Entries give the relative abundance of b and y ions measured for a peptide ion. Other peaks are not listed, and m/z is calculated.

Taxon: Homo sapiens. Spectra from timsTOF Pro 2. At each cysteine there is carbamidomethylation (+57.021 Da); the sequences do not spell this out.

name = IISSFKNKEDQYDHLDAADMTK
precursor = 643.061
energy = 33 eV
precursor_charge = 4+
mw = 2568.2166
227.1754 (rel. 960) "b2"
248.1605 (rel. 263) "y2"
314.2074 (rel. 341) "b3"
379.2010 (rel. 725) "y3"
432.7102 (rel. 274) "y8++"
494.2279 (rel. 398) "y4"
501.2397 (rel. 363) "y9++"
524.2953 (rel. 323) "b9++"
548.3079 (rel. 331) "b5"
558.7531 (rel. 512) "y10++"
565.2650 (rel. 590) "y5"
636.3021 (rel. 928) "y6"
640.2848 (rel. 291) "y11++"
645.8381 (rel. 107) "b11++"
676.4028 (rel. 171) "b6"
704.3141 (rel. 562) "y12++"
751.3291 (rel. 985) "y7"
761.8276 (rel. 651) "y13++"
784.8832 (rel. 388) "b13++"
826.3489 (rel. 327) "y14++"
853.4127 (rel. 334) "b14++"
864.4131 (rel. 604) "y8"
890.3964 (rel. 238) "y15++"
918.5407 (rel. 323) "b8"
947.4178 (rel. 402) "y16++"
1001.4720 (rel. 288) "y9"
1011.4653 (rel. 999) "y17++"
1084.9995 (rel. 245) "y18++"
1096.0188 (rel. 469) "b19++"
1116.4990 (rel. 192) "y10"
1128.5155 (rel. 875) "y19++"
1172.0315 (rel. 75) "y20++"
1228.5736 (rel. 228) "y21++"
1279.5624 (rel. 398) "y11"

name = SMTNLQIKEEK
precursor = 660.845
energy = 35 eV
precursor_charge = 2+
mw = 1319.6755
276.1554 (rel. 434) "y2"
434.1704 (rel. 526) "b4"
533.2930 (rel. 253) "y4"
547.2545 (rel. 268) "b5"
646.3770 (rel. 439) "y5"
675.3130 (rel. 317) "b6"
774.4356 (rel. 999) "y6"
788.3971 (rel. 546) "b7"
887.5197 (rel. 341) "y7"
1001.5626 (rel. 249) "y8"
1045.5347 (rel. 361) "b9"
1102.6102 (rel. 312) "y9"

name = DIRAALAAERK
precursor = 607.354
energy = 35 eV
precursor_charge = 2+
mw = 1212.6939
303.2139 (rel. 999) "y2"
385.2194 (rel. 437) "b3"
527.2936 (rel. 437) "b5"
574.3307 (rel. 844) "y5"
687.4148 (rel. 534) "y6"
758.4519 (rel. 242) "y7"
782.4519 (rel. 699) "b8"
829.4890 (rel. 737) "y8"
911.4945 (rel. 437) "b9"

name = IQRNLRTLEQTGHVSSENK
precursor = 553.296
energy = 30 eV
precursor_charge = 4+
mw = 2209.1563
261.1557 (rel. 999) "y2"
477.2303 (rel. 597) "y4"
479.7331 (rel. 550) "y9++"
562.8304 (rel. 627) "b9++"
564.2624 (rel. 698) "y5"
625.3780 (rel. 757) "b5"
626.8597 (rel. 325) "b10++"
663.3308 (rel. 485) "y6"
664.8257 (rel. 526) "y12++"
705.8942 (rel. 999) "b12++"
715.3495 (rel. 745) "y13++"
774.4237 (rel. 821) "b13++"
857.4112 (rel. 260) "y8"
1086.5175 (rel. 396) "y10"

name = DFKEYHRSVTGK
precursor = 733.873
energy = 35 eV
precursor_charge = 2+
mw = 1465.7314
491.2824 (rel. 917) "y5"
520.2402 (rel. 999) "b4"
647.3835 (rel. 886) "y6"
683.3035 (rel. 752) "b5"
784.4424 (rel. 669) "y7"
820.3624 (rel. 556) "b6"
947.5057 (rel. 927) "y8"
976.4636 (rel. 814) "b7"
1063.4956 (rel. 525) "b8"
1076.5483 (rel. 669) "y9"
1162.5640 (rel. 793) "b9"

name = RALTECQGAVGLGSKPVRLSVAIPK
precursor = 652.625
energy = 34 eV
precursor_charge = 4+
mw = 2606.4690
244.1656 (rel. 540) "y2"
341.2296 (rel. 338) "b3"
366.1789 (rel. 439) "b6++"
428.2867 (rel. 214) "y4"
430.2082 (rel. 479) "b7++"
442.2773 (rel. 395) "b4"
442.2898 (rel. 330) "y8++"
458.7189 (rel. 491) "b8++"
494.2375 (rel. 447) "b9++"
540.3504 (rel. 608) "y10++"
571.3198 (rel. 749) "b5"
604.3979 (rel. 391) "y11++"
647.9139 (rel. 330) "y12++"
657.3351 (rel. 294) "b13++"
676.4246 (rel. 999) "y13++"
731.3505 (rel. 653) "b6"
732.9667 (rel. 705) "y14++"
761.4774 (rel. 713) "y15++"
811.0116 (rel. 512) "y16++"
846.5302 (rel. 419) "y17++"
859.4091 (rel. 495) "b7"
875.0409 (rel. 399) "y18++"
916.4305 (rel. 362) "b8"
939.0702 (rel. 451) "y19++"
987.4677 (rel. 725) "b9"
1019.0855 (rel. 298) "y20++"
1079.6935 (rel. 157) "y10"
1086.5360 (rel. 218) "b10"
1143.5575 (rel. 310) "b11"
1182.6626 (rel. 354) "b23++"
1351.8420 (rel. 181) "y13"

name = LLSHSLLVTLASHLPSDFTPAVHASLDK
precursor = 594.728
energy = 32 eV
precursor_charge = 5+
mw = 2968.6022
262.1397 (rel. 593) "y2"
385.2138 (rel. 180) "y7++"
451.2664 (rel. 493) "b4"
469.2587 (rel. 686) "y9++"
519.7825 (rel. 153) "y10++"
533.2930 (rel. 486) "y5"
538.2984 (rel. 519) "b5"
651.3824 (rel. 999) "b6"
670.3519 (rel. 533) "y6"
686.9010 (rel. 793) "b13++"
742.8726 (rel. 706) "y14++"
743.4431 (rel. 739) "b14++"
764.4665 (rel. 859) "b7"
769.4203 (rel. 593) "y7"
799.4147 (rel. 500) "y15++"
840.4574 (rel. 513) "y8"
863.5349 (rel. 806) "b8"
911.4601 (rel. 819) "y17++"
937.5101 (rel. 493) "y9"
964.5826 (rel. 206) "b9"
1003.5208 (rel. 340) "y19++"
1038.5579 (rel. 373) "y10"
1103.5787 (rel. 213) "y21++"
1185.6262 (rel. 300) "y11"
1484.7380 (rel. 320) "y14"

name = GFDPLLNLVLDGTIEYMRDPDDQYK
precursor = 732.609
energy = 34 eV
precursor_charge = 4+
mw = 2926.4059
310.1761 (rel. 191) "y2"
438.2347 (rel. 174) "y3"
440.6878 (rel. 439) "y7++"
518.7383 (rel. 351) "y8++"
553.2617 (rel. 421) "y4"
643.3450 (rel. 240) "b6"
730.3115 (rel. 324) "y11++"
757.3879 (rel. 359) "b7"
765.3414 (rel. 275) "y6"
786.8536 (rel. 31) "y12++"
837.3774 (rel. 369) "y13++"
865.8881 (rel. 341) "y14++"
870.4720 (rel. 108) "b8"
923.4016 (rel. 171) "y15++"
969.5404 (rel. 129) "b9"
979.9437 (rel. 999) "y16++"
1086.0199 (rel. 285) "y18++"

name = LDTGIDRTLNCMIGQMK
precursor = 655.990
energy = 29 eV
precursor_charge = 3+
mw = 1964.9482
229.1183 (rel. 384) "b2"
288.6623 (rel. 119) "y5++"
387.1874 (rel. 446) "b4"
434.1979 (rel. 598) "y7++"
463.2333 (rel. 457) "y4"
491.2194 (rel. 773) "y8++"
500.2715 (rel. 322) "b5"
550.2908 (rel. 655) "b10++"
576.3174 (rel. 536) "y5"
598.2852 (rel. 683) "y10++"
630.3061 (rel. 801) "b11++"
676.3358 (rel. 542) "y11++"
695.8263 (rel. 610) "b12++"
707.3579 (rel. 423) "y6"
733.8492 (rel. 722) "y12++"
771.3995 (rel. 124) "b7"
790.3913 (rel. 705) "y13++"
818.9020 (rel. 598) "y14++"
867.3885 (rel. 547) "y7"
869.4258 (rel. 790) "y15++"
926.9393 (rel. 999) "y16++"
981.4315 (rel. 367) "y8"
985.5313 (rel. 305) "b9"
1099.5742 (rel. 288) "b10"
1390.6454 (rel. 73) "b12"

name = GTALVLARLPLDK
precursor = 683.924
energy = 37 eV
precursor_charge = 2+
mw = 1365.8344
230.1135 (rel. 198) "b3"
262.1397 (rel. 323) "y2"
343.1976 (rel. 292) "b4"
442.2660 (rel. 295) "b5"
472.2766 (rel. 999) "y4"
555.3501 (rel. 198) "b6"
585.3607 (rel. 212) "y5"
741.4617 (rel. 530) "y6"
782.4883 (rel. 226) "b8"
812.4988 (rel. 404) "y7"
895.5724 (rel. 275) "b9"
925.5829 (rel. 716) "y8"
1024.6514 (rel. 401) "y9"
1105.7092 (rel. 169) "b11"
1137.7354 (rel. 66) "y10"
1208.7725 (rel. 472) "y11"
1220.7361 (rel. 149) "b12"

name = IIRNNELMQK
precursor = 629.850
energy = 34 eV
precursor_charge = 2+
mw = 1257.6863
275.1714 (rel. 813) "y2"
406.2119 (rel. 708) "y3"
497.3194 (rel. 731) "b4"
519.2960 (rel. 559) "y4"
611.3624 (rel. 567) "b5"
740.4050 (rel. 865) "b6"
762.3815 (rel. 850) "y6"
853.4890 (rel. 552) "b7"
876.4244 (rel. 552) "y7"
984.5295 (rel. 999) "b8"
1112.5881 (rel. 455) "b9"